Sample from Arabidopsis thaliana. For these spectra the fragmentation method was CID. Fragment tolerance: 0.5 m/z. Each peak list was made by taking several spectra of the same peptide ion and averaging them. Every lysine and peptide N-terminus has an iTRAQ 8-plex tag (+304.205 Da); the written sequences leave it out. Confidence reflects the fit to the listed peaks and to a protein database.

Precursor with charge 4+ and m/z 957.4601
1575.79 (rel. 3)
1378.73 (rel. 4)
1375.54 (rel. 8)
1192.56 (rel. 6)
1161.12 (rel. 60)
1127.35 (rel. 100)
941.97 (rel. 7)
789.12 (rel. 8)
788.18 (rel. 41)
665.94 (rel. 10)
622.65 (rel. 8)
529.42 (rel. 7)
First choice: YRPASSYNSPFFTTNSGAPVWNNNSSM(ox)TVGPR (leaning, 75%) / YRPASSYNSPFFTTNSGAPVW(ox)NNNSSMTVGPR (doubtful, 10%)
Protein match: Catalase-2 (CAT2, P25819) | Residues: 6-37 | Species: Arabidopsis thaliana
Ion assignments, assuming the first:
1127.35,y21^2+ or b18^2+
788.18,b11^2+ or y14^2+
665.94,b9^2+
1375.54,b22^2+
622.65,b8^2+
529.42,y5
1192.56,y11
1378.73,y12